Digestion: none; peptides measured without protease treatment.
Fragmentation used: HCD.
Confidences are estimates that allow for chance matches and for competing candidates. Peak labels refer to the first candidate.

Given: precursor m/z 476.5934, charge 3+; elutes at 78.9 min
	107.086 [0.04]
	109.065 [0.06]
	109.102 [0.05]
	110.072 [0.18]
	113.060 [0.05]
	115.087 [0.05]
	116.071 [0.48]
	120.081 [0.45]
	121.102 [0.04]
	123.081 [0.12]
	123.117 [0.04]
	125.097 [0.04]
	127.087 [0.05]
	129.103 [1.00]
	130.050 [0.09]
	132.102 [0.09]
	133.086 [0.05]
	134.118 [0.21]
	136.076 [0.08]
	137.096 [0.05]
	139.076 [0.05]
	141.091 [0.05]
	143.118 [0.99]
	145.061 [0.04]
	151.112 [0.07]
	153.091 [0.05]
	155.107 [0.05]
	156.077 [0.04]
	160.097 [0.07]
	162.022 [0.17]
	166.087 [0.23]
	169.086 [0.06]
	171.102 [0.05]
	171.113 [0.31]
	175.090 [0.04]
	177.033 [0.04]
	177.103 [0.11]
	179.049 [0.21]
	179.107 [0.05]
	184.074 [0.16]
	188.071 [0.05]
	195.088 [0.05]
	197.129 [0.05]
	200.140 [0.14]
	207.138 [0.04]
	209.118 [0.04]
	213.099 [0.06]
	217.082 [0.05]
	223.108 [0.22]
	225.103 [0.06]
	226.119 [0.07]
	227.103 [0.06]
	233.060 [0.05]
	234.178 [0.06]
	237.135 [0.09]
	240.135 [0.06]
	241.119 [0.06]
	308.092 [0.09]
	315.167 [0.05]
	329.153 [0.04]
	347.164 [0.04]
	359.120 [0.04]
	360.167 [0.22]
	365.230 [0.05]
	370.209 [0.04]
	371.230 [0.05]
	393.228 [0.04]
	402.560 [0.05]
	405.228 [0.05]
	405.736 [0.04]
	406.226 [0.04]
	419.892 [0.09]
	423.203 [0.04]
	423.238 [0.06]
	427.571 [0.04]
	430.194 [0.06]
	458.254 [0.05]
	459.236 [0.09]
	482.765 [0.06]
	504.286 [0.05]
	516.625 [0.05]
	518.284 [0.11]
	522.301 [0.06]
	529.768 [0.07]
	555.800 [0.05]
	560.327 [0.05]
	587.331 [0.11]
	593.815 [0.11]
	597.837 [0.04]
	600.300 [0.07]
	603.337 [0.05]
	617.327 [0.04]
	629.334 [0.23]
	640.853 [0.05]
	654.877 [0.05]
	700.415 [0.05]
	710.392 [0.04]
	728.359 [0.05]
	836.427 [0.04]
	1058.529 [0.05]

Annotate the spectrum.
110.072 imm H
120.081 imm F
143.118 a2
166.087 y1
171.113 b2
223.108 y2
315.167 internal-AKD
359.120 internal-DDQ
360.167 y3
365.230 internal-KVH
406.226 y7-NH3++
419.892 y11+++
430.194 internal-AKDD
459.236 y4
529.768 y9++
587.331 y5
593.815 y10++
600.300 b6
603.337 b11++
629.334 y11++
700.415 y6
728.359 b7
1058.529 y9

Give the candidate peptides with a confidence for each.
1) GLAKDDQLKVHGF	99%